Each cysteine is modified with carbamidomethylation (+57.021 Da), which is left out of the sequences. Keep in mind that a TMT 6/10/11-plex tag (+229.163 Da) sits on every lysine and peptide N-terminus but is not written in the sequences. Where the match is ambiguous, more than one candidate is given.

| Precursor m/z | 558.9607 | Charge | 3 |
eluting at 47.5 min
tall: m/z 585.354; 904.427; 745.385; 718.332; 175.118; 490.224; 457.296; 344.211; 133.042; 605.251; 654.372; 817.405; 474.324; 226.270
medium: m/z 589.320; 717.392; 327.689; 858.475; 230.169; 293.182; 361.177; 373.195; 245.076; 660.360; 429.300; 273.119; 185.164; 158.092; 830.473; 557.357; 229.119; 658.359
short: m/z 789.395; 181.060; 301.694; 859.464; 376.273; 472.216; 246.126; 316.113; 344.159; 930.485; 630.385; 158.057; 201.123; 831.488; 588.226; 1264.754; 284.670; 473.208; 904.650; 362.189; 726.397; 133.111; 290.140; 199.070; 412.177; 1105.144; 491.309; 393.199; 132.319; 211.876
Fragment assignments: y1 +R 175.12 | y4 +EAD 490.22 | y5 +D 605.25 | y6 +I 718.33 | y7 +V 817.41 | y8 +L 930.49 | b1 +N 344.21 | b2 +L 457.30 | b3 +Q 585.35 | b4 +C 745.39 | b5 +L 858.48 | y1-NH3 158.09 | y2-NH3 273.12 | y3-NH3 344.16 | y4-H2O 472.22 | y5-NH3 588.23 | a2 429.30 | a3 557.36 | a4 717.39 | a5 830.47 | int. ID-CO 201.12 | int. ID 229.12 | int. DE 245.08 | int. DEA 316.11 | imm C(cam) 133.04 | tag ion 230.17
Assignment: NLQCLVIDEADR [99%]
Mods: only the fixed ones; Mass error: -0.4 ppm; Intensity explained: 64%; Organism: Homo sapiens; Order not fixed by the main ion series: E9-D11

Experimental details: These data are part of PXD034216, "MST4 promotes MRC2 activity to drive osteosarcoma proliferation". organism=Homo sapiens. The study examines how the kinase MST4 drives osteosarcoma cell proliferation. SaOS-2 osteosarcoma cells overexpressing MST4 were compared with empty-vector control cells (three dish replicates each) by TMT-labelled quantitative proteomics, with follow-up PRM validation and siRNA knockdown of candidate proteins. Sample conditions: strain: SaOS-2; material: osteosarcoma cells; tmt mix: MST4 overexpression and empty vector control, three replicates each. Proteins were cut into peptides with trypsin. For these measurements the instrument was Orbitrap Fusion and fragmentation was done by HCD.